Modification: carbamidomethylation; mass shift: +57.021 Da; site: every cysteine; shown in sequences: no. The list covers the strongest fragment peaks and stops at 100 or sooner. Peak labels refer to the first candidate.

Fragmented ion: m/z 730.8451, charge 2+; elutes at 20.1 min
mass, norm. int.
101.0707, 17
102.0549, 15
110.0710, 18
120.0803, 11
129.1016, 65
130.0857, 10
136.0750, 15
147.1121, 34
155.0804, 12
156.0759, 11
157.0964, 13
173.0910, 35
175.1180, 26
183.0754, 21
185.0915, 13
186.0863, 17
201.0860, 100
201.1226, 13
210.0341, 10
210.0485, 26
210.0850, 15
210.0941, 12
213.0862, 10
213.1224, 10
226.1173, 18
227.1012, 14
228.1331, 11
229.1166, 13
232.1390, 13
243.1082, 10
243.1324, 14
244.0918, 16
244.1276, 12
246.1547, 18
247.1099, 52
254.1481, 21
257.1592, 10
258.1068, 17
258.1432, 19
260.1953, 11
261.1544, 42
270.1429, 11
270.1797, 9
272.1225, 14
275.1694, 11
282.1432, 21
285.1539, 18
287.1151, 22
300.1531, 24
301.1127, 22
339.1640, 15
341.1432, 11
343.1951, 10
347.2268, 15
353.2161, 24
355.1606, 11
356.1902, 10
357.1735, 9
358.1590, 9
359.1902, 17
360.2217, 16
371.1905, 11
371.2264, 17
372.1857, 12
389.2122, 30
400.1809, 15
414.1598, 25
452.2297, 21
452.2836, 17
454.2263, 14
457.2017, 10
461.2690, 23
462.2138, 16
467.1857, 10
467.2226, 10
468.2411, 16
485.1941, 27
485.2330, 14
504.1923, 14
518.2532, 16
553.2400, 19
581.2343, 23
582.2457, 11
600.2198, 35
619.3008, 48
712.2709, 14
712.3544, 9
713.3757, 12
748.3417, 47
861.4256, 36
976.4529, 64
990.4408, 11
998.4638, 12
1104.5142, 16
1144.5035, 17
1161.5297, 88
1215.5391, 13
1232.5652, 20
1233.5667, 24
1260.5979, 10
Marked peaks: y1 147.1121, y2 275.1694, y3 389.2122, y4 518.2532, y5 619.3008, y6 748.3417, y7 861.4256, y8 976.4529, y9 1104.5142, y10 1161.5297, y11 1260.5979, b2 201.0860, b3 300.1531, b4 357.1735, b5 485.2330, y1-H2O 129.1016, y1-NH3 130.0857, y2-H2O 257.1592, y2-NH3 258.1432, y3-NH3 372.1857, y10-NH3 1144.5035, b2-H2O 183.0754, b3-H2O 282.1432, b4-H2O 339.1640, b5-H2O 467.2226, b6-H2O 582.2457, a1 102.0549, a2 173.0910, internal AVG 228.1331, internal VGQ 285.1539, internal GQD 301.1127, internal AVGQ 356.1902, internal DLE 358.1590, internal VGQD 400.1809, imm Q 101.0707
ID: EAVGQDLETENQK (99%)
Mods: none | Molecular formula: C59H97N17O26 | Monoisotopic mass: 1459.6791 Da | Precursor mass error: -2.3 ppm | Share of listed intensity explained: 46% | Source protein: Golgin subfamily A member 6-like protein 22 (LOC116295771, A0A6P8HW00) | Neutral mass: 1459.676 Da | Order not fixed by the main ion series: E1-A2

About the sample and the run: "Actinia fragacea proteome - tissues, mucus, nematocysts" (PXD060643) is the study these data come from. The sample was obtained from Actinia fragacea. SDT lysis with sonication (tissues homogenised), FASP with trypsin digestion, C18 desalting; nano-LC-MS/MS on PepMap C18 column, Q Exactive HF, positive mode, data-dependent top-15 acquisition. Recorded for this sample: extract: SDT buffer protein extract, trypsin digest. Proteolytic enzyme: trypsin. Run on Q Exactive HF.